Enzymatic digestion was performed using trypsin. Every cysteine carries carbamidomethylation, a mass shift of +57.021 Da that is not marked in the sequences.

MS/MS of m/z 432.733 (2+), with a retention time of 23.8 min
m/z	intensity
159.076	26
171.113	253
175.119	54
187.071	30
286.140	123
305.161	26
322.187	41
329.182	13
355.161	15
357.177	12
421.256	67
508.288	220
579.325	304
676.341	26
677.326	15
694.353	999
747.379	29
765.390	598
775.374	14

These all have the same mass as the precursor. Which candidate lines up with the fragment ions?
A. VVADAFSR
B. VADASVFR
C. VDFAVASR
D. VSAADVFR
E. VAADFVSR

The answer is VADASVFR, option B. A count of matched b and y ions gives 2 for A, 10 for B, 2 for C, 5 for D and 6 for E.

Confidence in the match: near certain, 99%
Explained peaks: int(AS) (159.076), b(2) (171.113), y(1) (175.119), int(AD) (187.071), b(3) (286.140), y(2)-NH3 (305.161), y(2) (322.187), a(4) (329.182), b(4) (357.177), y(3) (421.256), y(4) (508.288), y(5) (579.325), y(6)-H2O (676.341), y(6)-NH3 (677.326), y(6) (694.353), y(7)-H2O (747.379), y(7) (765.390)